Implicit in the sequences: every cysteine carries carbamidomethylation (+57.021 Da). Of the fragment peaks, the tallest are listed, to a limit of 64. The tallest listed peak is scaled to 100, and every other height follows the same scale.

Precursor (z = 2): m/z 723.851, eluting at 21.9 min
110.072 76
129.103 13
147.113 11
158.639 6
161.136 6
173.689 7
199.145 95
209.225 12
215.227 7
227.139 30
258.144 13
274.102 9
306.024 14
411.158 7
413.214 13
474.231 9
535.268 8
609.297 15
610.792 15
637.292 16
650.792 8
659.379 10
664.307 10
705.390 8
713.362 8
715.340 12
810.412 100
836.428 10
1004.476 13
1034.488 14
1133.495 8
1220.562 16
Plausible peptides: {"[Delta:H(2)C(2)]-SLSEGHPTAQHEK": "75%", "none of these": "25%"}
Observed mass: 1445.687 Da
Fragment assignments:
y7 810.41
a2 199.15
immonium H 110.07
b2 227.14
y11 1220.56
b6 637.29
a6 609.30
y11^2 610.79
b10 1034.49
y2-H2O 258.14
y3 413.21
y9 1004.48
y1-H2O 129.10
prec-NH3^2 715.34
y1 147.11
int(PTAQHE) 664.31
int(SEG) 274.10
y8^2 474.23
b12^2 650.79
y6 713.36
int(SEGH) 411.16

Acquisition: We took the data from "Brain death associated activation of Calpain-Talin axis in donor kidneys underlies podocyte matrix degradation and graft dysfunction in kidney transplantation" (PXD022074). Sample species: Homo sapiens. Digestion of the proteins employed trypsin. Tandem mass spectra were obtained on Q Exactive HF.